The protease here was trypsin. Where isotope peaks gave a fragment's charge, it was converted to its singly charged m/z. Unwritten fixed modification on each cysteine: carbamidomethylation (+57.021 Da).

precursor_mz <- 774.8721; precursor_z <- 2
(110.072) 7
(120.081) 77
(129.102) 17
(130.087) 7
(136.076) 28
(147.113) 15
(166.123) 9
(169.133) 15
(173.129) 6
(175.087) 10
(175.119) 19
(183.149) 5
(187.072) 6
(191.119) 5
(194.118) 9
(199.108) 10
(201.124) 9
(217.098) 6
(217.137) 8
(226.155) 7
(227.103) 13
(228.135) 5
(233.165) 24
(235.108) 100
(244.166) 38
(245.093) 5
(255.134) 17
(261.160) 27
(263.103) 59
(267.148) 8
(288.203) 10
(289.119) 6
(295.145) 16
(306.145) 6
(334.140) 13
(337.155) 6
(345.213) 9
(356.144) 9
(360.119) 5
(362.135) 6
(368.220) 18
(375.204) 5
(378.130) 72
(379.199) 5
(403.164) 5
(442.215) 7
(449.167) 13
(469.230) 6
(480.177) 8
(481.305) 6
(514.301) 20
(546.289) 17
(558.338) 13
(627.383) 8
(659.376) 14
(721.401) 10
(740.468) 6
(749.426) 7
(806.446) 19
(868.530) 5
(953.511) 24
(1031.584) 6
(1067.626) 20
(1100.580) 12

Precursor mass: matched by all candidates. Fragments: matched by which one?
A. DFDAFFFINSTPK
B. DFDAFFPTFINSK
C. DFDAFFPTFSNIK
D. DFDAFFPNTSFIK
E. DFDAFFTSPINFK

The answer is A, DFDAFFFINSTPK. Tally of matched b and y ions: 11 for A, 7 for B, 7 for C, 7 for D and 7 for E.

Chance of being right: 0.99
Explained peaks: F immonium (120.081), y1-H2O (129.102), y1-NH3 (130.087), y1 (147.113), internal-DA (187.072), internal-TP (199.108), y2-H2O (226.155), internal-IN (228.135), internal-FI-CO (233.165), a2 (235.108), y2 (244.166), b2-H2O (245.093), internal-FI (261.160), b2 (263.103), internal-FF-CO (267.148), internal-FF (295.145), internal-FDA (334.140), y3 (345.213), b3-H2O (360.119), internal-FIN (375.204), b3 (378.130), internal-FFF (442.215), b4 (449.167), y5 (546.289), y6 (659.376), y7 (806.446), y8 (953.511), y9 (1100.580)